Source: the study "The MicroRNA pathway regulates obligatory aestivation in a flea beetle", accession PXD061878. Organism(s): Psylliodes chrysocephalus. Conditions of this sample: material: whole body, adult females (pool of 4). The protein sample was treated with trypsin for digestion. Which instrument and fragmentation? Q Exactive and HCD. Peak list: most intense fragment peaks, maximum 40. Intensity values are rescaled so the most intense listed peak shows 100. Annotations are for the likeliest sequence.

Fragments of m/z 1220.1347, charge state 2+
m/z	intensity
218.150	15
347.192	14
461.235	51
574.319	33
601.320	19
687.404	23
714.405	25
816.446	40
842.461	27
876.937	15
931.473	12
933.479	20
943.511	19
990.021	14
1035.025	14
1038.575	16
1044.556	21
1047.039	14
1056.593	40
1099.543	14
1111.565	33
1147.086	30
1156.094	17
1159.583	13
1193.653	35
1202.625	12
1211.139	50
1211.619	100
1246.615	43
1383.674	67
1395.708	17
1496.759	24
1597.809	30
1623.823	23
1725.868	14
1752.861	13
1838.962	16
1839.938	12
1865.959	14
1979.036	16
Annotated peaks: {"218.15": "y2+", "347.19": "y3+", "461.24": "y4+", "574.32": "y5+", "601.32": "b5+", "687.40": "y6+", "714.41": "b6+", "816.45": "y7+", "842.46": "b7+", "876.94": "b15++", "931.47": "y8+", "933.48": "b16++", "943.51": "b8+", "990.02": "b17++", "1035.03": "y18++", "1038.58": "b9-H2O+", "1044.56": "y9+", "1047.04": "b18++", "1056.59": "b9+", "1099.54": "y19++", "1111.57": "b19++", "1147.09": "b20++", "1156.09": "y20++", "1159.58": "y10+", "1193.65": "b10+", "1211.14": "precursor-H2O++", "1211.62": "precursor-NH3++", "1246.62": "y11+", "1383.67": "y12+", "1395.71": "b12+", "1496.76": "y13+", "1597.81": "y14+", "1623.82": "b14+", "1725.87": "y15+", "1752.86": "b15+", "1838.96": "y16+", "1865.96": "b16+", "1979.04": "b17+"}
Possible peptides: {"KLETELQTLHSDLDELLNEAK": 0.99}
Modified residues: none
Monoisotopic mass: 2438.2540 Da
Intensity explained: 98%
Protein match: Myosin heavy chain, muscle (PSYICH_LOCUS1747, A0A9P0CBR1)
Location: 1726-1746
Taxon: Psylliodes chrysocephalus
Neutral mass: 2438.255 Da
Order taken from the database: T4-E5